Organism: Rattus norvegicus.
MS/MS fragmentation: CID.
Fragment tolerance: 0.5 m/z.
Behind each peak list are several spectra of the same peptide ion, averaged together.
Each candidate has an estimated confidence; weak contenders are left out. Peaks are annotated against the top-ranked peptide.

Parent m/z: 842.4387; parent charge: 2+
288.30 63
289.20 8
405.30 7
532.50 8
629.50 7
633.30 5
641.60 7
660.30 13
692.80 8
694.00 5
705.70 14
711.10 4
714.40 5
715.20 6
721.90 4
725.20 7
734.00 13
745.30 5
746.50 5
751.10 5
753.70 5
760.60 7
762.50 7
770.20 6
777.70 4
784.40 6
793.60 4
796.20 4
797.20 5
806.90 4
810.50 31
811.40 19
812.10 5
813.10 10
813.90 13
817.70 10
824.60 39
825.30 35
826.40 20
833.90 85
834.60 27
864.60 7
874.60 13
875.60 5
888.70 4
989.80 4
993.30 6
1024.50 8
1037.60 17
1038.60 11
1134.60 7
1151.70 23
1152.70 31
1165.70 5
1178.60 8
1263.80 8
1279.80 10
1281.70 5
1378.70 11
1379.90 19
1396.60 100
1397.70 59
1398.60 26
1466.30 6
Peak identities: 288.30 is y2 +LR, 532.50 is y4 +ED, 660.30 is y5 +K, 874.60 is y7 +LT, 1037.60 is y8 +Y, 1151.70 is y9 +N, 1279.80 is y10 +K, 405.30 is b4, 810.50 is b7 +KNY, 1024.50 is b9 +LT, 1152.70 is b10 +K, 1281.70 is b11 +E, 1396.60 is b12 +D, 629.50 is b6-H2O, 1263.80 is b11-H2O, 1378.70 is b12-H2O, 833.90 is precursor-H2O(2+), 811.40 is b7 13C, 875.60 is y7 13C, 1038.60 is y8 13C, 1397.70 is b12 13C
Putative peptide: FAGEKNYLTKEDLR
P(correct): 99%
Molecular formula: C75H118N20O24 | Theoretical neutral mass: 1682.8628 Da | Protein: Protein S100-A10 (S100a10, P05943) | Location: 19-32 | Organism: Rattus norvegicus